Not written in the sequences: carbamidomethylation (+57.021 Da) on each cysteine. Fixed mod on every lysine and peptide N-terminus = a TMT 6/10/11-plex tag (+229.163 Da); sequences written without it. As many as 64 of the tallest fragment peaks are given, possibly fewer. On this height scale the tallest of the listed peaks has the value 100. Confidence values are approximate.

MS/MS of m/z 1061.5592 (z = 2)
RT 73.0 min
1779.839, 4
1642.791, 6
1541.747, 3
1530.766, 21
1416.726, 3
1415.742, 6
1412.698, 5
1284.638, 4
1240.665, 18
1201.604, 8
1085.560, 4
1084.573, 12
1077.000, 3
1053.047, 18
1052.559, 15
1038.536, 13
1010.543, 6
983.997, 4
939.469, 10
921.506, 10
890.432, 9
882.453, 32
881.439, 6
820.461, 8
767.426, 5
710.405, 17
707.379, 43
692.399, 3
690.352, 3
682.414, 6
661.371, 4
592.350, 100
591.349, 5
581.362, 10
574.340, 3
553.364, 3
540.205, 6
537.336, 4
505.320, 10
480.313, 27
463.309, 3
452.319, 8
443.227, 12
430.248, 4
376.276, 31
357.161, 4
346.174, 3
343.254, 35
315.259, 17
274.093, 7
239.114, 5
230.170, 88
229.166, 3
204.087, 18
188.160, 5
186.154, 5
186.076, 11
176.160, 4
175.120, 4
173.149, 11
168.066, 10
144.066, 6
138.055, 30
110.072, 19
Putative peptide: LHTEGDGVYTLN(deam)SEK
Match probability: 99%
Modifications: deamidation on N12
Calculated mass: 2121.0996 Da
Matched intensity: 78%
Backbone bonds with an ion: 14 of 14
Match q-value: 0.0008
Residues whose order the peaks leave open: none
Ions assigned:
1779.839, 4 y14
1642.791, 6 y13
1541.747, 3 y12
1530.766, 21 b12
1416.726, 3 ?
1415.742, 6 b11
1412.698, 5 y11
1284.638, 4 b10-H2O
1240.665, 18 y9
1201.604, 8 b9
1085.560, 4 ?
1084.573, 12 y7
1077.000, 3 ?
1053.047, 18 precursor-NH3^2
1052.559, 15 precursor-H2O^2
1038.536, 13 b8
1010.543, 6 a8
983.997, 4 ?
939.469, 10 b7
921.506, 10 y6
890.432, 9 y14^2
882.453, 32 b6
881.439, 6 y14-H2O^2
820.461, 8 y5
767.426, 5 b5
710.405, 17 b4
707.379, 43 y4
692.399, 3 b4-H2O
690.352, 3 y4-NH3
682.414, 6 ?
661.371, 4 ?
592.350, 100 y3
591.349, 5 ?
581.362, 10 b3
574.340, 3 y3-H2O
553.364, 3 a3
540.205, 6 ?
537.336, 4 ?
505.320, 10 y2
480.313, 27 b2
463.309, 3 ?
452.319, 8 a2
443.227, 12 ?
430.248, 4 ?
376.276, 31 y1
357.161, 4 ?
346.174, 3 ?
343.254, 35 b1
315.259, 17 a1
274.093, 7 ?
239.114, 5 int(HT)
230.170, 88 tag ion
229.166, 3 ?
204.087, 18 ?
188.160, 5 ?
186.154, 5 ?
186.076, 11 ?
176.160, 4 ?
175.120, 4 ?
173.149, 11 ?
168.066, 10 ?
144.066, 6 ?
138.055, 30 ?
110.072, 19 imm. H

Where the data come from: Taxonomy: Canis lupus familiaris. Sample conditions: material: cerebrospinal fluid. Peptides were produced with trypsin as the protease. Tandem mass spectra were obtained on Q Exactive Plus.